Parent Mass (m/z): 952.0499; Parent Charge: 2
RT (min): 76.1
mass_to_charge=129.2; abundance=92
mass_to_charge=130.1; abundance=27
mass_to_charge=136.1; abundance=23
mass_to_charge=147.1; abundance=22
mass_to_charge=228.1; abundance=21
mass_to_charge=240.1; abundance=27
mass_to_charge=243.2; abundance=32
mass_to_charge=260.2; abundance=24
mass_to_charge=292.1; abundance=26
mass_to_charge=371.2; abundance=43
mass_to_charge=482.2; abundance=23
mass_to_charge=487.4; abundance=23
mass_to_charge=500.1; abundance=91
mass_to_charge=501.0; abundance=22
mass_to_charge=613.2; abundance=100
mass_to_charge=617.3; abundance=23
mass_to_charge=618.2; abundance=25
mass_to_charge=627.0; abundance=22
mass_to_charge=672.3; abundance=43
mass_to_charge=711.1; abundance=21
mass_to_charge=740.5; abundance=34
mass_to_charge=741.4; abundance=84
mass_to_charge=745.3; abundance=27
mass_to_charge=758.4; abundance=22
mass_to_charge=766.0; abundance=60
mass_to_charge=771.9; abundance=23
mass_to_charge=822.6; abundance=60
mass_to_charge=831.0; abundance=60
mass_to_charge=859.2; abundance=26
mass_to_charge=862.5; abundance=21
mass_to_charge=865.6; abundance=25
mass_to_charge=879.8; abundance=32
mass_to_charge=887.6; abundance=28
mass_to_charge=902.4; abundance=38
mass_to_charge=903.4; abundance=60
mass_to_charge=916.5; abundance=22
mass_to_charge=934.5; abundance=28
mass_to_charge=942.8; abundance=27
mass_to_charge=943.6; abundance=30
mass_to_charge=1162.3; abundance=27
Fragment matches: 136.1 is Y immonium, 147.1 is y(1), 243.2 is b(2), 260.2 is y(2), 371.2 is b(3), 482.2 is b(4)-H2O, 487.4 is y(4), 500.1 is b(4), 501.0 is b(4) iso1, 613.2 is b(5), 741.4 is b(6), 758.4 is y(7), 766.0 is b(14)++, 822.6 is b(15)++, 831.0 is y(15)++, 902.4 is y(9), 942.8 is parent-H2O++
Possible peptides:
1. IEKELKPYGSSAINILK (99%)
PTMs: none
Molecular formula: C87H147N21O26
Precursor error: +1.4 ppm
Explained intensity: 51%
Bond coverage: 11 of 16
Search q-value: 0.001
Precursor neutral mass: 1902.085 Da

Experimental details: Proteins were subjected to digestion with trypsin. Fragmentation method: HCD. Fragment m/z values are accurate only to about 0.5.